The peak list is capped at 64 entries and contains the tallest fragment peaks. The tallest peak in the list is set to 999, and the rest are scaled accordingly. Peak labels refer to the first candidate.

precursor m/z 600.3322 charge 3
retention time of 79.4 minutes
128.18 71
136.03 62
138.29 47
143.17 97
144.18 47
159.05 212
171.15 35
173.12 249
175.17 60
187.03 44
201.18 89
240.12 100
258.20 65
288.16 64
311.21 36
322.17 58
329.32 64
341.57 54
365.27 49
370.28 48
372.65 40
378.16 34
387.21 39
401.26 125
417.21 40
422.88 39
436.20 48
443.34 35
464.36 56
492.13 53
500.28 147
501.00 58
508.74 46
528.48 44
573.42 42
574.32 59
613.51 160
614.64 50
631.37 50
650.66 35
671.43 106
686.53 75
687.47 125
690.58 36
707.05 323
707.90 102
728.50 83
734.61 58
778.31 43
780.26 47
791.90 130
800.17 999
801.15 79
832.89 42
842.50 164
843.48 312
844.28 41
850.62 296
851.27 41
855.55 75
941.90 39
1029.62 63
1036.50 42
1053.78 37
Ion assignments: 175.17 = y1 +R | 288.16 = y2 +L | 401.26 = y3 +L | 500.28 = y4 +V | 613.51 = y5 +L | 728.50 = y6 +D | 671.43 = y11++ | 707.05 = y12++ +A | 800.17 = y13++ +W | 850.62 = y14++ +T | 201.18 = b2 +VT | 387.21 = b3 +W | 173.12 = a2 | 843.48 = y7 or b7 | 159.05 = imm(W)
Interpretation: VTWANRDLDDLVLLR [0.99]
PTMs: none
Calculated mass: 1797.9737 Da
Backbone bonds with an ion: 10 of 14
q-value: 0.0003
Organism: Methylorubrum extorquens
Measured neutral mass: 1797.975 Da
Stretches of unproven order: N5-D9

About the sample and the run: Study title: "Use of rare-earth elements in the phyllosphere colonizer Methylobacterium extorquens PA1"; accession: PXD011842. Origin (species): Methylorubrum extorquens PA1. Sample conditions: strain: PA1; material: bacterial cells. The digestion used trypsin. The measurements used Orbitrap Fusion as the mass spectrometer and HCD for fragmentation. Fragment tolerance: 0.5 m/z.